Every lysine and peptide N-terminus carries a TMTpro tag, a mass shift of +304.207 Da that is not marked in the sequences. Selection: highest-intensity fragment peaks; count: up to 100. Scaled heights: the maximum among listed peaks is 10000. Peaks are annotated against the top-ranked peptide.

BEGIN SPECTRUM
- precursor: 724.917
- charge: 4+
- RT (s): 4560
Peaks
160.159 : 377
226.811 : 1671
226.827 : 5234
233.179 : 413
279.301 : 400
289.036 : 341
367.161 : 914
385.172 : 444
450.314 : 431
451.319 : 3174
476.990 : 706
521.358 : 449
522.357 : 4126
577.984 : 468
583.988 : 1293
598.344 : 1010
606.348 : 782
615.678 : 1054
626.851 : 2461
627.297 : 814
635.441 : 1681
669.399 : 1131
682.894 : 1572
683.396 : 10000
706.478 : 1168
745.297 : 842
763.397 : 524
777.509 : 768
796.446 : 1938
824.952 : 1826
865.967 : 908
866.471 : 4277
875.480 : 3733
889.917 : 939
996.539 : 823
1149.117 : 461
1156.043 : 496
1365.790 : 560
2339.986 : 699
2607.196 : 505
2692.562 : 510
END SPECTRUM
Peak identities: 451.32: y1 +K, 522.36: y2 +A, 635.44: y3 +L, 706.48: y4 +A, 777.51: y5 +A, 598.34: b5++, 626.85: b6++ +G, 1365.79: b7 +L, 683.40: b7++, 796.45: b9++ +PE, 824.95: b10++ +G, 875.48: b11++ +T, 996.54: b13++ +LE, 866.47: b11-H2O++, 385.17: PEGT internal, 627.30: PEGTLE internal
First choice: KEDVDGLPEGTLEGAAALAK
Confidence: 99%
Modifications: only the fixed ones
Calculated monoisotopic mass: 2895.6375 Da
Bond coverage: 12 of 19
From protein: Peptidyl-dipeptidase (dcp, Q6MII6)
Species: Bdellovibrio bacteriovorus
Neutral mass: 2895.639 Da
Stretches of unproven order: K1-D5, P8-E9, L12-E13, G14-A15

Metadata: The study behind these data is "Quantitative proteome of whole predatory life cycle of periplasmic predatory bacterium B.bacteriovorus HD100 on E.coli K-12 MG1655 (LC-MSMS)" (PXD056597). The origin of the sample is Bdellovibrio bacteriovorus HD100. Sample conditions: strain: HD100 and K-12 MG1655; material: cell pellet; genotype: wild type; medium: Ca/HEPES buffer. The digest was prepared with trypsin. The mass spectrometer used for acquisition was Orbitrap Fusion Lumos.